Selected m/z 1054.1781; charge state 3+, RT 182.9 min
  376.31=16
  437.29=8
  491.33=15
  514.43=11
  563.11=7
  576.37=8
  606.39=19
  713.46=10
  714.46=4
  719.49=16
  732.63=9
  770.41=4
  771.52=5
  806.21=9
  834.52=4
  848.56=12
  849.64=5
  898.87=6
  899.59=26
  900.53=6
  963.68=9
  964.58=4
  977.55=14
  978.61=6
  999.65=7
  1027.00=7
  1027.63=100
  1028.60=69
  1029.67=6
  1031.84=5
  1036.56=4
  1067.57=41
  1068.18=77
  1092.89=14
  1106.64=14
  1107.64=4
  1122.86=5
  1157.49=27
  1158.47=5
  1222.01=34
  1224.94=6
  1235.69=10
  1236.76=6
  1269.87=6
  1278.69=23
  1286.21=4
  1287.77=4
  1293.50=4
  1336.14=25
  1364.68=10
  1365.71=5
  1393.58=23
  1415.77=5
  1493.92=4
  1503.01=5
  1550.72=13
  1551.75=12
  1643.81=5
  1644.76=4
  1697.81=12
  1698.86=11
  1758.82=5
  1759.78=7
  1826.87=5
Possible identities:
  [+229.1629]-QAFHWQPPLEFGEEEEEEIDDK[+229.1629] - firm
Modifications: a TMT 6/10/11-plex tag on the N-terminus and a TMT 6/10/11-plex tag on K22 | Chemical formula: C137[13C]8H208N30[15N]2O47 | Mass error: +1.5 ppm | Explained intensity: 70% | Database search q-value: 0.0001 | Taxon: Homo sapiens | Order taken from the database: Q1-F3, P8-L9
Fragment annotation: 376.31: y1, 491.33: y2, 606.39: y3, 719.49: y4, 848.56: y5, 977.55: y6, 1106.64: y7, 1235.69: y8, 1364.68: y9, 1550.72: y11, 1697.81: y12, 1826.87: y13, 1067.57: y16(2+), 1224.94: y18(2+), 576.37: b3, 713.46: b4, 899.59: b5, 1027.63: b6, 514.43: b6(2+), 563.11: b7(2+), 732.63: b10(2+), 806.21: b11(2+), 834.52: b12(2+), 898.87: b13(2+), 963.68: b14(2+), 1092.89: b16(2+), 1157.49: b17(2+), 1222.01: b18(2+), 999.65: a6, 714.46: b4+i, 900.53: b5+i, 978.61: y6+i, 1028.60: b6+i, 1236.76: y8+i, 1365.71: y9+i, 1551.75: y11+i, 1698.86: y12+i

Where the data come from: This sample is of Homo sapiens origin. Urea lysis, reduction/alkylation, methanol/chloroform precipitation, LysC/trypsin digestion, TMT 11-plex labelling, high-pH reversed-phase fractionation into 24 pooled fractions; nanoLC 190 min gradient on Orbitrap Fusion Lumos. Experimental condition: run type: fraction series; strain: Jurkat; material: cells; health: T-cell acute lymphoblastic leukemia cell line; time: 4 hours; tmt channels: vehicle (DMSO) x3, ALV1 1 µM, ALV2 1 µM; fraction: 17. Enzyme used for proteolysis: trypsin. The spectra come from Orbitrap Fusion Lumos, and fragmentation was by CID. Fragment masses are of low resolution, good to about 0.5 m/z.